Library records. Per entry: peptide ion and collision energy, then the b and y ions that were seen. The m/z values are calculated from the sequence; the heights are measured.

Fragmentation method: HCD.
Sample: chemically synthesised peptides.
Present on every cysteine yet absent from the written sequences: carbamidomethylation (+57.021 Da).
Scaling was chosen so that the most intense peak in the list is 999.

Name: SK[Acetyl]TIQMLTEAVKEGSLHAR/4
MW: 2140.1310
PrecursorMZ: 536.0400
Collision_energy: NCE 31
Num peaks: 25
175.119 80 y_1
258.145 380 b_2
300.671 40 b_5++
359.193 220 b_3
383.215 140 y_3
385.201 40 y_7++
433.233 70 y_12+++
449.249 150 y_8++
472.277 190 b_4
498.783 50 y_9++
534.301 310 y_10++
557.294 40 y_15+++
583.331 60 y_5
598.823 340 y_11++
600.335 170 b_5
640.353 350 y_6
649.347 999 y_12++
705.889 440 y_13++
731.376 180 b_6
769.395 370 y_7
771.409 480 y_14++
835.438 380 y_15++
897.490 290 y_8
996.559 60 y_9
1067.596 70 y_10

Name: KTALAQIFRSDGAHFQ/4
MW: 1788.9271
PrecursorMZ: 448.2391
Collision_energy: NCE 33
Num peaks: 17
147.076 515 y_1
230.150 81 b_2
243.158 40 b_5++
294.145 636 y_2
301.187 333 b_3
307.187 40 b_6++
414.271 999 b_4
431.204 172 y_3
459.215 111 y_8++
485.308 504 b_5
532.749 989 y_9++
559.262 101 y_5
589.291 858 y_10++
613.367 212 b_6
653.320 161 y_11++
688.839 30 y_12++
761.321 30 y_7

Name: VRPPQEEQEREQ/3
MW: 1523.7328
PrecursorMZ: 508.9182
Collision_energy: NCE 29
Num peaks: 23
147.076 110 y_1
225.645 40 b_4++
256.177 839 b_2
289.674 280 b_5++
353.230 260 b_3
354.195 130 b_6++
418.717 160 b_7++
432.220 260 y_3
450.282 30 b_4
482.746 40 b_8++
561.263 679 y_4
578.341 539 b_5
586.763 80 y_9++
625.318 110 b_10++
635.289 849 y_10++
689.321 999 y_5
689.839 110 b_11++
707.383 430 b_6
713.339 150 y_11++
818.364 559 y_6
836.426 190 b_7
947.406 539 y_7
1172.518 30 y_9

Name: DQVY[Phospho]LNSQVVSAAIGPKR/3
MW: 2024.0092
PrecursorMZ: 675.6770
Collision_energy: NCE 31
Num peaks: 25
175.119 150 y_1
244.093 999 b_2
343.161 180 b_3
400.267 110 y_3
449.777 130 y_9++
457.288 480 y_4
499.311 80 y_10++
563.341 30 y_11++
570.372 230 y_5
586.191 150 b_4
606.857 150 y_12++
641.409 320 y_6
663.878 290 y_13++
699.275 70 b_5
712.446 300 y_7
720.420 310 y_14++
799.478 959 y_8
813.318 90 b_6
841.935 699 y_15++
891.469 519 y_16++
898.547 679 y_9
997.615 300 y_10
1028.408 70 b_8
1125.674 100 y_11
1212.706 90 y_12

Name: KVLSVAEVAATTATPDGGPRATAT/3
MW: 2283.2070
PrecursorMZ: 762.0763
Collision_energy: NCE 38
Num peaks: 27
120.066 80 y_1
191.103 20 y_2
228.171 50 b_2
341.255 80 b_3
364.221 50 b_7++
413.755 140 b_8++
428.287 30 b_4
449.274 140 b_9++
471.736 370 y_10++
484.792 30 b_10++
522.259 30 y_11++
527.355 80 b_5
598.392 70 b_6
608.302 20 y_13++
616.341 60 y_6
673.363 70 y_7
727.435 370 b_7
730.384 999 y_8
826.503 360 b_8
845.411 699 y_9
897.540 340 b_9
942.464 979 y_10
968.578 140 b_10
1043.512 70 y_11
1069.625 20 b_11
1114.549 80 y_12
1215.596 30 y_13

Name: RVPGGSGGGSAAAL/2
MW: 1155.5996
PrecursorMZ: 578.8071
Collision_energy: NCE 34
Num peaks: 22
132.102 500 y_1
203.139 816 y_2
256.177 633 b_2
274.176 67 y_3
306.167 33 b_7++
334.677 150 b_8++
363.188 250 b_9++
406.704 616 b_10++
410.251 33 b_4
442.223 699 b_11++
467.272 50 b_5
477.741 533 b_12++
513.260 133 b_13++
554.305 83 b_6
611.326 100 b_7
668.347 83 b_8
725.369 216 b_9
812.401 483 b_10
883.438 999 b_11
901.437 100 y_12
954.475 999 b_12
1025.512 333 b_13

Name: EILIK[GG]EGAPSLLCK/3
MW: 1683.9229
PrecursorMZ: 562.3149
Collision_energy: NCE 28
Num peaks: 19
147.113 30 y_1
243.134 170 b_2
307.143 140 y_2
356.218 110 b_3
359.202 939 y_6++
394.720 20 y_7++
420.228 100 y_3
533.312 90 y_4
608.821 460 y_10++
620.344 220 y_5
665.363 250 y_11++
717.396 999 y_6
721.905 260 y_12++
778.447 10 y_13++
788.433 60 y_7
845.455 230 y_8
968.541 40 b_8
974.498 140 y_9
1216.635 30 y_10

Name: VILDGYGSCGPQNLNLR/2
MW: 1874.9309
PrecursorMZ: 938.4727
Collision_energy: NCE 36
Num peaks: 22
175.119 450 y_1
213.160 799 b_2
288.203 200 y_2
326.244 30 b_3
402.246 340 y_3
441.271 30 b_4
456.257 20 y_8++
498.292 40 b_5
515.330 230 y_4
536.272 20 y_9++
629.373 260 y_5
757.432 50 y_6
854.484 430 y_7
911.506 759 y_8
1071.536 430 y_9
1158.568 350 y_10
1215.590 999 y_11
1361.615 20 b_13
1378.653 150 y_12
1435.675 420 y_13
1550.702 270 y_14
1663.786 130 y_15

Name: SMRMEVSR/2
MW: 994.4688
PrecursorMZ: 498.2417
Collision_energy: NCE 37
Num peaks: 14
175.119 939 y_1
219.080 220 b_2
262.151 220 y_2
318.136 50 b_5++
361.219 410 y_3
375.181 230 b_3
389.205 100 y_6++
454.726 70 y_7++
490.262 400 y_4
506.221 80 b_4
621.302 999 y_5
635.264 899 b_5
734.332 330 b_6
821.364 230 b_7

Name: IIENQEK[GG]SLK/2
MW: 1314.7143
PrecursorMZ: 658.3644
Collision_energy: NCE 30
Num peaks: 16
147.113 240 y_1
227.175 350 b_2
260.197 40 y_2
356.218 40 b_3
480.759 50 y_7++
545.280 100 y_8++
585.312 60 b_9++
589.367 150 y_4
601.822 190 y_9++
718.409 170 y_5
846.468 130 y_6
960.511 390 y_7
969.500 30 b_7
1089.553 999 y_8
1169.616 20 b_9
1202.638 100 y_9

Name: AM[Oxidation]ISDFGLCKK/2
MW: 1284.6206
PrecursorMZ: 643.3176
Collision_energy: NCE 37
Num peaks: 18
147.113 160 y_1
219.080 999 b_2
275.208 240 y_2
303.176 130 y_5++
332.164 80 b_3
376.710 30 y_6++
419.196 20 b_4
434.223 10 y_7++
435.238 549 y_3
477.739 60 y_8++
534.281 40 y_9++
548.323 100 y_4
605.344 340 y_5
607.799 10 y_10++
752.412 569 y_6
867.439 250 y_7
954.471 649 y_8
1067.555 380 y_9